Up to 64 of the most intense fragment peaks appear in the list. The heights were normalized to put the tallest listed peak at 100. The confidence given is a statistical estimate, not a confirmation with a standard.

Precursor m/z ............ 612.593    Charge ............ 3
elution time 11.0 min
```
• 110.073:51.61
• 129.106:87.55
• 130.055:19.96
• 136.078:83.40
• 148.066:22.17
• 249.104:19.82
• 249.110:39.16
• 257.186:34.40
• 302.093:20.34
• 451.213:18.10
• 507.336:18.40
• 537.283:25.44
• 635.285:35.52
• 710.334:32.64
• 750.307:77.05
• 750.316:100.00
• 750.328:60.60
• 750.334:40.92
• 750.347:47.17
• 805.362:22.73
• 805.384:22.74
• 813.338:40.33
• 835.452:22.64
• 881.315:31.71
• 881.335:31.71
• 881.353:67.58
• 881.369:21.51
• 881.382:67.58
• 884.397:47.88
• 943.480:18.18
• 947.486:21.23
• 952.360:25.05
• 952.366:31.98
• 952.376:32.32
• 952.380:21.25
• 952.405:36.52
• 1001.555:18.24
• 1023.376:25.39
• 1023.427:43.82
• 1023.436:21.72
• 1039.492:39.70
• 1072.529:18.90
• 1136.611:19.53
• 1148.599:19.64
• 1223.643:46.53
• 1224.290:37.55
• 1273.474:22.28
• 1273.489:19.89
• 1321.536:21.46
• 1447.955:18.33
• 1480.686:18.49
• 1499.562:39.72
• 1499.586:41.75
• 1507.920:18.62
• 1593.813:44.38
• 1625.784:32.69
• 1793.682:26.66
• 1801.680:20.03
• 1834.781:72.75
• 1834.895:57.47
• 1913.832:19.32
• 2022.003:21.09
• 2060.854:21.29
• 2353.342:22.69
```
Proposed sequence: AERYDDMAACM[Oxidation]KSVTE 99%
Modifications: oxidation on M11; Elemental formula: C73H118N20O29S3; Bond coverage: 8 of 15; Protein: 14-3-3 protein zeta/delta (YWHAZ, P63104); Organism: Homo sapiens
Fragment matches:
136.078 → Imm-Y
249.110 → y2
635.285 → b5
710.334 → y6
750.307 → b6
813.338 → y7
881.353 → b7
884.397 → y8
952.380 → b8
1023.427 → b9
1273.474 → b11

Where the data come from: The sample was prepared from Homo sapiens. Sample conditions: run type: fraction series; strain: IHW09090; material: HLA-homozygous B lymphoblastoid cells; medium: RPMI with 15% fetal bovine serum and sodium pyruvate; extract: HLA-DQ-bound peptides (SPVL3 antibody affinity eluate); fraction: RP-HPLC fraction 21. The peptides were not produced by a protease digestion step. Instrument of acquisition: TripleTOF 5600.